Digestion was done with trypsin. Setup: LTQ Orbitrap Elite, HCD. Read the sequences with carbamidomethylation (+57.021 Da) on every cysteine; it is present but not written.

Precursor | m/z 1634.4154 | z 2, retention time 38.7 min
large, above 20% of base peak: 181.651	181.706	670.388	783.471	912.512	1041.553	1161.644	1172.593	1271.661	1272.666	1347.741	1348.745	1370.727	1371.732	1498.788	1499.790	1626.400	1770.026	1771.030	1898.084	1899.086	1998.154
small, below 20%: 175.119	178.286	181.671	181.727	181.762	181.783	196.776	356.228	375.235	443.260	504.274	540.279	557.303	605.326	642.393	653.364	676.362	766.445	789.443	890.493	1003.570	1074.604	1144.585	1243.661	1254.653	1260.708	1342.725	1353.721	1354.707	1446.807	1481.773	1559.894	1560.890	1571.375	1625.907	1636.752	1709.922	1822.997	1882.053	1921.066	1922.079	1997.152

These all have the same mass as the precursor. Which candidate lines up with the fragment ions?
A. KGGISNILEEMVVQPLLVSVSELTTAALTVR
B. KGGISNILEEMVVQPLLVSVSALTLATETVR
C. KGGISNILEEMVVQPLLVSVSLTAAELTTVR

Answer: B

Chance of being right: 0.99
Matched peaks: 175.12 y1, 375.24 y3, 504.27 y4, 605.33 y5, 676.36 y6, 789.44 y7, 890.49 y8, 1003.57 y9, 1074.60 y10, 1161.64 y11, 1260.71 y12, 1347.74 y13, 1446.81 y14, 1559.89 y15, 1770.03 y17, 1898.08 y18, 1997.15 y19, 356.23 b4, 443.26 b5, 557.30 b6, 670.39 b7, 783.47 b8, 912.51 b9, 1041.55 b10, 1172.59 b11, 1271.66 b12, 1370.73 b13, 1498.79 b14, 1921.07 b18, 540.28 b6-NH3, 653.36 b7-NH3, 766.45 b8-NH3, 1353.72 b13-NH3, 1481.77 b14-NH3, 642.39 a7, 1243.66 a12, 1625.91 parent-NH3 2+, 1272.67 b12 13C, 1348.75 y13 13C, 1371.73 b13 13C, 1499.79 b14 13C, 1560.89 y15 13C, 1626.40 parent-NH3 2+ 13C, 1771.03 y17 13C, 1899.09 y18 13C, 1922.08 b18 13C, 1998.15 y19 13C